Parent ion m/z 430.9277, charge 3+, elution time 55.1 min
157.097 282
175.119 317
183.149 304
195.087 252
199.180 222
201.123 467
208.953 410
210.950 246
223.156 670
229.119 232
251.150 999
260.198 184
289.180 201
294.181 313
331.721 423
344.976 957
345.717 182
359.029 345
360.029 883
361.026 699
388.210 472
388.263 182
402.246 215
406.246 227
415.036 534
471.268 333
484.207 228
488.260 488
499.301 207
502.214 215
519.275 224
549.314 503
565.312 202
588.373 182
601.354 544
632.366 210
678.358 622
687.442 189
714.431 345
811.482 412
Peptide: HLTKPLIGHFK, probability 99%
PTMs: none | Formula: C62H99N17O13 | Intensity explained: 30% | Bonds covered: 6 of 10 | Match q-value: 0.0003 | From protein: Large ribosomal subunit protein uL3 (rplC, O66431) | Residues: 61-71 | Protein's organism: Aquifex aeolicus | Order not fixed by the main ion series: H1-L2, T3-K4, G8-H9, F10-K11
Fragment assignments:
223.156 → a2
251.150 → b2
289.180 → b5++
294.181 → y2
345.717 → b6++
406.246 → y7++
488.260 → y4
499.301 → b9++
601.354 → y5
714.431 → y6
811.482 → y7

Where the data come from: Species of origin: Aquifex aeolicus. Recorded for this sample: strain: VF5; material: cells; medium: SME mineral medium with thiosulfate under H2/CO2; time: late exponential phase; extract: total protein extract (5% SDS), S-Trap digestion. Proteolysis: trypsin. MS/MS on Q Exactive, fragmentation by HCD.